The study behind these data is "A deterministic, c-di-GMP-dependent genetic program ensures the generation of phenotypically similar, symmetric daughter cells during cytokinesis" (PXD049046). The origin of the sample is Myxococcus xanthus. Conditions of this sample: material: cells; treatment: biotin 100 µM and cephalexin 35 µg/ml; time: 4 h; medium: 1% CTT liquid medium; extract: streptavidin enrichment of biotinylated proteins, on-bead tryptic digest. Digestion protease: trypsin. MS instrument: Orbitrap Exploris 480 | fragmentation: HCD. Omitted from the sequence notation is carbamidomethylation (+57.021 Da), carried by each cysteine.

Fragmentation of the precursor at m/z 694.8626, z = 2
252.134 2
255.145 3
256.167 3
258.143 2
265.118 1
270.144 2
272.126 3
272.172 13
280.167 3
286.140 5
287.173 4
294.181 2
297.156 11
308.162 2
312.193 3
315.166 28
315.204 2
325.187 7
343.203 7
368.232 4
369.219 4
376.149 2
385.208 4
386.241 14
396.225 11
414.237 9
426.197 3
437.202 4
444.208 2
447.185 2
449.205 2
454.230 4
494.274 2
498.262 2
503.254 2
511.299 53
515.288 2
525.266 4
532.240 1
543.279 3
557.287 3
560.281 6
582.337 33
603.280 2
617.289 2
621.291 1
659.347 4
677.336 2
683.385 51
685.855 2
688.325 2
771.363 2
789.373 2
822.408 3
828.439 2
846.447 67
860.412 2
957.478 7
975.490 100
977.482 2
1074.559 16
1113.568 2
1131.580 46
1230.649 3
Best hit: ASVGVEYTAPAAPR [99%]
PTMs: none
Elemental formula: C61H97N17O20
Monoisotopic mass: 1387.7096 Da
Share of listed intensity explained: 69%
Backbone bonds with an ion: 10 of 13
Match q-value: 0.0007
Protein's organism: Myxococcus xanthus
Precursor neutral mass: 1387.711 Da
Cleavage: one end was not made by the enzyme
Ions assigned: y8+ (846.447), y5+ (511.299), y7+ (683.385), y11+ (1131.580), y6+ (582.337), b4+ (315.166), y10+ (1074.559), a5+ (386.241), y2+ (272.172), b4-H2O+ (297.156), b5-H2O+ (396.225), b5+ (414.237), int. GVE (286.140), b6-H2O+ (525.266), int. VGVE (385.208), a4+ (287.173), y13++ (659.347), int. VGV (256.167), b6+ (543.279), y2-NH3+ (255.145), y11-H2O++ (557.287), y12+ (1230.649), b9-H2O+ (860.412), b8-H2O+ (789.373), y5-NH3+ (494.274), b3+ (258.143), b7-H2O+ (688.325), y11-H2O+ (1113.568), int. GVEY (449.205), y8-H2O+ (828.439), int. TAP (270.144), precursor-H2O++ (685.855), int. TAP-H2O (252.134), int. YT (265.118)